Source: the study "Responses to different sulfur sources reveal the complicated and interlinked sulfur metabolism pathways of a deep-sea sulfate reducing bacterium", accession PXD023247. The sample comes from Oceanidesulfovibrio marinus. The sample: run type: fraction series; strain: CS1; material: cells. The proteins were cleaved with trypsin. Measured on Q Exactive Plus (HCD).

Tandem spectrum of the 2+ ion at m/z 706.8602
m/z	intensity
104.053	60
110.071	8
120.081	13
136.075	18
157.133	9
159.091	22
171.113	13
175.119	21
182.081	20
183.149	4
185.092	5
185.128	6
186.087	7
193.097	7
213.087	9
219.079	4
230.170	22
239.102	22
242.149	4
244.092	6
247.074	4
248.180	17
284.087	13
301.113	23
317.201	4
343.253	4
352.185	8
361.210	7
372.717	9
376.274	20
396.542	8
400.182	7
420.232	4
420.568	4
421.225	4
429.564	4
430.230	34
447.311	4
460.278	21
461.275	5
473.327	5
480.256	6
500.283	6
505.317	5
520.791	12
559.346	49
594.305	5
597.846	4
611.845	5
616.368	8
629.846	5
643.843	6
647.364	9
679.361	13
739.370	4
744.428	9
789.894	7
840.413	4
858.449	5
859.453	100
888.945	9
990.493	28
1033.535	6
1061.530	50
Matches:
* [+229.1629]-MVVGQDMAIGY (confidence 0.99)
Elemental formula: C59[13C]4H102N13[15N]O18S2
Calculated mass: 1411.7042 Da
Error: +1.1 ppm
Intensity explained: 60%
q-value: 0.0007
Neutral mass: 1411.706 Da
Cleavage: one end was not made by the enzyme
Peak annotations: imm M = 104.053 | imm Y = 136.075 | internal-AI-CO = 157.133 | internal-IG = 171.113 | y1 = 182.081 | internal-AI = 185.128 | internal-GQ = 186.087 | internal-DM-CO = 219.079 | intact tag = 230.170 | y2 = 239.102 | internal-AIG = 242.149 | internal-QD = 244.092 | internal-DM = 247.074 | internal-GQD = 301.113 | y3 = 352.185 | b1 = 361.210 | internal-VGQD = 400.182 | b2 = 460.278 | b3 = 559.346 | b4 = 616.368 | b5 = 744.428 | b6 = 859.453 | b7 = 990.493 | a8 = 1033.535 | b8 = 1061.530